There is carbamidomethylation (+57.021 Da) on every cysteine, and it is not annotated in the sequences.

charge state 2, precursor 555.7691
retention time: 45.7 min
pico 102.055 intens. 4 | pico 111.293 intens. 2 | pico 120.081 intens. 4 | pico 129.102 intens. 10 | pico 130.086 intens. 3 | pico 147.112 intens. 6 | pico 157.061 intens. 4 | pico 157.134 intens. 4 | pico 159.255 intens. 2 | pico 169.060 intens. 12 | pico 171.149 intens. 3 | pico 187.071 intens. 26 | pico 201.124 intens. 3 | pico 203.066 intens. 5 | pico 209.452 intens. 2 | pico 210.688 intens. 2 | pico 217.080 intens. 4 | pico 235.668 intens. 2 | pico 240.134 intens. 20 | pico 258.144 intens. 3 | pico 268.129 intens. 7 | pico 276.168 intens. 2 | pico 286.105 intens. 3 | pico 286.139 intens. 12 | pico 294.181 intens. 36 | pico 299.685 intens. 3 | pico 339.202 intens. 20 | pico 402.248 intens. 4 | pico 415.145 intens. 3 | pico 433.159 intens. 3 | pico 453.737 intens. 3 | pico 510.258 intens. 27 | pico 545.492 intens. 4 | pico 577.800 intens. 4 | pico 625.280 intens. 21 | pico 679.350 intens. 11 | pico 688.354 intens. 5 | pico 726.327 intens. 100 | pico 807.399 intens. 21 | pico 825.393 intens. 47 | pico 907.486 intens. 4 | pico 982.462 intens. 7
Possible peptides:
* EGVVTDSEFK (prob. 99%)
PTMs: none | Elemental formula: C48H75N11O19 | Matched intensity: 71% | Bonds covered: 7 of 9 | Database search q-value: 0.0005 | Residues the ladder does not order: E1-G2, S7-E8
Peak identities: y6 726.327, y7 825.393, y2 294.181, y4 510.258, b2 187.071, y5 625.280, b2-H2O 169.060, b3 286.139, y1-H2O 129.102, b3-H2O 268.129, y1 147.112, int DS 203.066, a1 102.055, imm. F 120.081, int TD 217.080, a3 258.144, y1-NH3 130.086, int VT 201.124, y2-H2O 276.168

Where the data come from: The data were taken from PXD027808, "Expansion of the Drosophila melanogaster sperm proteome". The sample was sourced from Drosophila melanogaster. Recorded for this sample: strain: w1118; material: sperm from seminal vesicles; time: 7 days old; medium: cornmeal medium. Digestion: trypsin. What were the spectra measured on? Q Exactive.